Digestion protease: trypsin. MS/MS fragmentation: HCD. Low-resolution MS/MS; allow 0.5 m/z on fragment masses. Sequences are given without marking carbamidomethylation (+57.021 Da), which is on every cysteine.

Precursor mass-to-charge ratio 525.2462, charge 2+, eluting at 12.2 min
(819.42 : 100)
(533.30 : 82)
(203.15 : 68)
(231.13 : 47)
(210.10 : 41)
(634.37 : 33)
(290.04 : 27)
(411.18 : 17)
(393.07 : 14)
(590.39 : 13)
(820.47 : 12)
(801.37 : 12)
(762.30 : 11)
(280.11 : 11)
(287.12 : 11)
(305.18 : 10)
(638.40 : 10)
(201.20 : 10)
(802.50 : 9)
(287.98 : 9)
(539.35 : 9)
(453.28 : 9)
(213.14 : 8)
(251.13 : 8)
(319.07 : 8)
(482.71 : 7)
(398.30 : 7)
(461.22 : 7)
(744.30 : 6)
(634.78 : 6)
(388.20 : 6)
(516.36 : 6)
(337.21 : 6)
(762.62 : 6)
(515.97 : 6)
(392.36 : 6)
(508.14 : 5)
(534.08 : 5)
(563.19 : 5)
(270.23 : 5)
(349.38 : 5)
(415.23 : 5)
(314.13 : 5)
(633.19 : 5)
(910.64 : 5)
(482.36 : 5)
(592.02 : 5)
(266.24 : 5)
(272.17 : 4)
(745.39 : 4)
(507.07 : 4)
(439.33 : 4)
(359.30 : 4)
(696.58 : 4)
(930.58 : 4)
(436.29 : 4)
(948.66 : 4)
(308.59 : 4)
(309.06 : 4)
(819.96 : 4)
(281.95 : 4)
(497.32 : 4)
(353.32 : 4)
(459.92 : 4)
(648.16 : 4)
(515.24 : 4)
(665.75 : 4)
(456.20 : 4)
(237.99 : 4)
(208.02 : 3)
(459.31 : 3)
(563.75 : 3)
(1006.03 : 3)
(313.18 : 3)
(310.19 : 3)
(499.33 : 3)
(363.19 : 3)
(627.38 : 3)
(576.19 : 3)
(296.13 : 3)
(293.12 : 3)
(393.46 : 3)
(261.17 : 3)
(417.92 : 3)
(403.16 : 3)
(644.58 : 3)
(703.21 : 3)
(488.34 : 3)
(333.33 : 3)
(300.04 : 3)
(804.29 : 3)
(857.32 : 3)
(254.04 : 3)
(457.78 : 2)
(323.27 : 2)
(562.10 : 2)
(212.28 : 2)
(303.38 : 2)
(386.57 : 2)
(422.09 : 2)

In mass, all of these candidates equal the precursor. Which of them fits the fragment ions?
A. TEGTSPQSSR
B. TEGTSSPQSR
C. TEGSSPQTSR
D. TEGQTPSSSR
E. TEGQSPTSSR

Choice D (TEGQTPSSSR). Matched b and y ions: 6 for A, 6 for B, 6 for C, 9 for D and 7 for E.

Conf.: 99%
Annotation: 436.29 [y4]; 533.30 [y5]; 634.37 [y6]; 762.30 [y7]; 819.42 [y8]; 231.13 [b2]; 515.24 [y5-18]; 801.37 [y8-18]; 213.14 [b2-18]; 270.23 [b3-18]; 499.33 [b5-18]; 203.15 [a2]; 388.20 [a4]